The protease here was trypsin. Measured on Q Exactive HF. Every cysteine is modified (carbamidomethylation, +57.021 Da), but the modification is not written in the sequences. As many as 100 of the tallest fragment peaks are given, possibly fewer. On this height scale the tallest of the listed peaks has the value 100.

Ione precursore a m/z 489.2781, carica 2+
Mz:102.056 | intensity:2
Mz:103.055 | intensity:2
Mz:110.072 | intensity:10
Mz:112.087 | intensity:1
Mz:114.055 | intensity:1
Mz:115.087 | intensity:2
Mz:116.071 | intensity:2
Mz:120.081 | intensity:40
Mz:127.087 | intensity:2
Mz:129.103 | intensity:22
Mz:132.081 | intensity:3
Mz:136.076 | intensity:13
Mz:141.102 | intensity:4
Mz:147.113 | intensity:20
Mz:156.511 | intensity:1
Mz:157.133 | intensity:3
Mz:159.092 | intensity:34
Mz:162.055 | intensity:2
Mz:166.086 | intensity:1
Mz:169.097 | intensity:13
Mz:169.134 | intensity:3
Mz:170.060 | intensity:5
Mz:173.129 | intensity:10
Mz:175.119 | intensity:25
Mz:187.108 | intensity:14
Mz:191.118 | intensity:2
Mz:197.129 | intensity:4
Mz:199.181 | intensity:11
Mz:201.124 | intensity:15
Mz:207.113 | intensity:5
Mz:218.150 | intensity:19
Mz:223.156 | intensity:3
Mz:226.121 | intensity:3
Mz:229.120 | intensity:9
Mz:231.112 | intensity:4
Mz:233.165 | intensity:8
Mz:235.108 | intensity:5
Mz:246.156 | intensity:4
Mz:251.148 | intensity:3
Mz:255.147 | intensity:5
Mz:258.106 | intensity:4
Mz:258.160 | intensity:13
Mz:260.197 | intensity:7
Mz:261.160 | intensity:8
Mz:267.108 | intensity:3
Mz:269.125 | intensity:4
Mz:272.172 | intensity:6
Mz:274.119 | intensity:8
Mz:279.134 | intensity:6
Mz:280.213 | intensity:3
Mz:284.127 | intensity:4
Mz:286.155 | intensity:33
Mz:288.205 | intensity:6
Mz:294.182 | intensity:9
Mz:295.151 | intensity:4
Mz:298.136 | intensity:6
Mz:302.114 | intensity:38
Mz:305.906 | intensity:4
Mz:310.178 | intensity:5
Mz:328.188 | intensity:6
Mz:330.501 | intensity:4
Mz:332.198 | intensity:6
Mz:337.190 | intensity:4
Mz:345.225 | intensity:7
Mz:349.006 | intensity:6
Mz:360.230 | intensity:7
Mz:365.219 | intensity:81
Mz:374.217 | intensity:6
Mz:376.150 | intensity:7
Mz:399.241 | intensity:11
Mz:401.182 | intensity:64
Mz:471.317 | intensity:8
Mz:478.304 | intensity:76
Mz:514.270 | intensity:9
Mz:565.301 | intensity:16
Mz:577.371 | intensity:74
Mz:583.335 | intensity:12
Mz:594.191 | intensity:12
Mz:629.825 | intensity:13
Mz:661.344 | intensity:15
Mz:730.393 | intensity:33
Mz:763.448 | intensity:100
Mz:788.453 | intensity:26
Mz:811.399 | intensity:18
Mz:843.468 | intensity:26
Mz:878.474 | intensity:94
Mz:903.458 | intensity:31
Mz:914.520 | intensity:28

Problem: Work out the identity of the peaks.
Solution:
ion	m/z
y1 +K	147.113
y2 +A	218.150
y3 +F	365.219
y4 +I	478.304
y5 +V	577.371
y6 +W	763.448
y7 +D	878.474
b3 +VDW	401.182
y1-H2O	129.103
y2-NH3	201.124
a2	187.108
int IF-CO	233.165
int WV-CO	258.160
int IF	261.160
int DW-CO	274.119
int WV	286.155
int DW	302.114
int IFA	332.198
int VIF	360.230
int WVI	399.241
int DWVI	514.270
Imm-F	120.081
Imm-W	159.092

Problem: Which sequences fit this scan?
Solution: {"VDWVIFAK": 0.99}

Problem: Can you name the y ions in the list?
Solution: y1, y2, y3, y4, y5, y6 and y7.

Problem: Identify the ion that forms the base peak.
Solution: m/z 763.448 is identified as y6, representing the last 6 residues (WVIFAK), charge 1+.

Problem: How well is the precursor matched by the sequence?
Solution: The calculated m/z is 489.2764, so the error is +3.5 ppm.